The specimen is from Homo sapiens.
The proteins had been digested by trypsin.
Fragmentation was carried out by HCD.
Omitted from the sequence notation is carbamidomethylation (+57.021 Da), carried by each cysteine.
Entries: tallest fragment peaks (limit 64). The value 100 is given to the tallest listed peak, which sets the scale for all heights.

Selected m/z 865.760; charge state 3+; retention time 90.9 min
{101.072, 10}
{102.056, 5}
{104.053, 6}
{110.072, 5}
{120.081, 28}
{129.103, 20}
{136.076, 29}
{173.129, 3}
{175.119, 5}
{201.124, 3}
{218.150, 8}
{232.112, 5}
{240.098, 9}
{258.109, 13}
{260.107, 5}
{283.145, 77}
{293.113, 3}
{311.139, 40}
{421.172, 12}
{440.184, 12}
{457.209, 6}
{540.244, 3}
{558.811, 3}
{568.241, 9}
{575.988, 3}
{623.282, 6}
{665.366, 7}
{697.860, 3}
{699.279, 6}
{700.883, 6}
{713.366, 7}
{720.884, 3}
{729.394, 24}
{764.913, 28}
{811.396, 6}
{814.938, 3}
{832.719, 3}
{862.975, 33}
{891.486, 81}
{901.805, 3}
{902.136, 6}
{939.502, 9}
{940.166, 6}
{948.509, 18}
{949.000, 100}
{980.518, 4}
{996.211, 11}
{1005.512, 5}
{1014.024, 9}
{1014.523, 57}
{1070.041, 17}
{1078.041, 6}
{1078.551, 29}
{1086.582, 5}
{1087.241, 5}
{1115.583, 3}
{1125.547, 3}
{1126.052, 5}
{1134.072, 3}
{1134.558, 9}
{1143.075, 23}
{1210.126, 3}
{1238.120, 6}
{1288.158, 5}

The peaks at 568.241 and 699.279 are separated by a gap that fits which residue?
Observed 131.038, residue mass 131.040, matched to methionine (M).

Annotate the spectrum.
y1 +R: 175.119
y10: 1086.582
y12²⁺ +SR: 665.366
y13²⁺ +A: 700.883
y14²⁺ +G: 729.394
y15²⁺ +A: 764.913
y17²⁺ +PV: 862.975
y18²⁺ +G: 891.486
y19²⁺ +N(+0.98): 949.000
y20²⁺ +M: 1014.523
y21²⁺ +Q: 1078.551
y22²⁺ +E: 1143.075
b2 +FY: 311.139
b3 +E: 440.184
b4 +Q: 568.241
b5 +M: 699.279
y14-NH3²⁺: 720.884
y20-H2O²⁺: 1005.512
y21-NH3²⁺: 1070.041
y22-H2O²⁺: 1134.072
y22-NH3²⁺: 1134.558
a2: 283.145
a4: 540.244
int. QM-CO: 232.112
int. EQ-H2O: 240.098
int. EQ: 258.109
int. QM: 260.107
int. YE: 293.113
int. YEQ: 421.172
immonium Q: 101.072
immonium E: 102.056
immonium M: 104.053
immonium F: 120.081
immonium Y: 136.076

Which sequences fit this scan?
FYEQMN(+0.98)GPVAGASRQENGASVILR
Confidence: 99%

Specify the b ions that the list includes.
b2, b3, b4 and b5.

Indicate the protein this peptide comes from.
Elongation factor 1-delta (EEF1D, P29692), residues 25 to 48.

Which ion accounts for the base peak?
At m/z 949.000: y19²⁺, corresponding to the last 19 residues (NGPVAGASRQENGASVILR), charge 2+.

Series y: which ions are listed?
y1, y10, y12, y13, y14, y15, y17, y18, y19, y20, y21 and y22.